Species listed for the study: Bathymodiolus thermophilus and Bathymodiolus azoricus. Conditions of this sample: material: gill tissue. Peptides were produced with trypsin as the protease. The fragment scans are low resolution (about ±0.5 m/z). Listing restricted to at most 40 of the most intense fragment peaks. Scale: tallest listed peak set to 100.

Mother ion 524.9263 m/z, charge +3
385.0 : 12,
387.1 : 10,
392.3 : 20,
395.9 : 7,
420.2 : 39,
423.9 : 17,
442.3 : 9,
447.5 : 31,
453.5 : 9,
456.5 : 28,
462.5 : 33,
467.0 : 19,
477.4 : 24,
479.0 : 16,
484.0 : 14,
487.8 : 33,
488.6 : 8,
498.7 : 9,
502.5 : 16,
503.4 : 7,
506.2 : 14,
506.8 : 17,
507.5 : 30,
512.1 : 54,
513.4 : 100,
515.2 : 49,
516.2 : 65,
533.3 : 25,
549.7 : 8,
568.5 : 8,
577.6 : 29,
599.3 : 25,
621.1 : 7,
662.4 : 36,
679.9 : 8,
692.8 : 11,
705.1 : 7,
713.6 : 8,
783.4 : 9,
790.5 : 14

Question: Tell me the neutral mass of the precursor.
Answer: Using (m/z − 1.00728) × 3, the mass is 1571.757 Da.

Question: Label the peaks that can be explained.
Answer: y4 = 420.2, y6 = 662.4, y9++ = 487.8, b10++ = 577.6, b8++ = 456.5, y5 = 533.3, b5 = 599.3, b7++ = 392.3, y7 = 790.5, b7 = 783.4, b10-H2O++ = 568.5, b13-H2O++ = 705.1, b11++ = 621.1, y7++ = 395.9

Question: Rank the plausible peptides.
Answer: AVHQYPSQEISADK, confident, 99%

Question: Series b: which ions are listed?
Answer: b5, b7, b8, b10 and b11.

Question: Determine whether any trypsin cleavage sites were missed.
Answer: No missed cleavages.